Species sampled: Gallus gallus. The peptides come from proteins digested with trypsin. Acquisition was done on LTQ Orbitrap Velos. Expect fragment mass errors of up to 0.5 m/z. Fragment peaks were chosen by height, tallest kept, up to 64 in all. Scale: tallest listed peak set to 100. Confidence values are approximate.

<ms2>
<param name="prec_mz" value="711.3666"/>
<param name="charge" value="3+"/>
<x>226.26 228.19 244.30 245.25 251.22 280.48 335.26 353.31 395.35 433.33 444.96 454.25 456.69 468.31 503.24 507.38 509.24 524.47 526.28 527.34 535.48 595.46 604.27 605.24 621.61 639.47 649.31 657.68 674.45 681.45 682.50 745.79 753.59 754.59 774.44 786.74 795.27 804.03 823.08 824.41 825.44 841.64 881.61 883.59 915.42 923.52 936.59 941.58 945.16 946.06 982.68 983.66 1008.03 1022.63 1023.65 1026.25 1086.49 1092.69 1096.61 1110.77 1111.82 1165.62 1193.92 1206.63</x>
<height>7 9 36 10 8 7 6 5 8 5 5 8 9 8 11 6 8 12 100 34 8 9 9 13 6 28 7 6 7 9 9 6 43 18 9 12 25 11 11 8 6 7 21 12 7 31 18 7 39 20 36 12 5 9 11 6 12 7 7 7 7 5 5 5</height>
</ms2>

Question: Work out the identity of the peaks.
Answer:
mz,ion
244.30,y2 +PK
526.28,y5 +PNA
639.47,y6 +L
753.59,y7 +N
881.61,y8 +Q
982.68,y9 +T
1110.77,y10 +Q
353.31,b3 +SQH
454.25,b4 +T
824.41,b8
923.52,b9 +V
1022.63,b10 +V
804.03,b15(2+)
945.16,b18(2+) +PNA
226.26,y2-H2O
1092.69,y10-H2O
335.26,b3-H2O
681.45,b13-H2O(2+)
527.34,y5+i
983.66,y9+i

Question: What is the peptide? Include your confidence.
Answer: SQHTGNAQVVQTQNLPNAPK (almost certain, 99%)